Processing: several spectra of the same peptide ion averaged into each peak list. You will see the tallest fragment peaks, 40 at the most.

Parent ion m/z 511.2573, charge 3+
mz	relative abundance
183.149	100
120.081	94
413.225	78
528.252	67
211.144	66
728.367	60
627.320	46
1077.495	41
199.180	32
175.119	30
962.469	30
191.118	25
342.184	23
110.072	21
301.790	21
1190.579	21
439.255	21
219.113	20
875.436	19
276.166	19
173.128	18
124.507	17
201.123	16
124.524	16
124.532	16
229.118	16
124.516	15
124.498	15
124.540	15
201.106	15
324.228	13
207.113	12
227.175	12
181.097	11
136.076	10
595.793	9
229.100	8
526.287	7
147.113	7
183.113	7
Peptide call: MPLLDSFTVDHTR
P(correct): 0.99
Modifications: none; Molecular formula: C67H106N18O21S; Theoretical neutral mass: 1530.7501 Da; Protein match: S-ribosylhomocysteine lyase (luxS, P45578); Protein positions: 1-13
Annotated peaks:
* 175.119 = y(1)
* 276.166 = y(2)
* 413.225 = y(3)
* 207.113 = y(3)^2+
* 528.252 = y(4)
* 627.320 = y(5)
* 728.367 = y(6)
* 875.436 = y(7)
* 962.469 = y(8)
* 1077.495 = y(9)
* 1190.579 = y(10)
* 595.793 = y(10)^2+
* 229.100 = b(2)
* 342.184 = b(3)
* 201.106 = a(2)
* 173.128 = internal TV-CO
* 183.113 = internal TV-H2O
* 183.149 = internal PL-CO
* 199.180 = internal LL-CO
* 201.123 = internal TV
* 211.144 = internal PL
* 227.175 = internal LL
* 229.118 = internal LD
* 324.228 = internal PLL
* 439.255 = internal PLLD
* 526.287 = internal PLLDS
* 110.072 = immonium H
* 120.081 = immonium F

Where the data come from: Taxonomy: Escherichia coli. Fragmentation = HCD.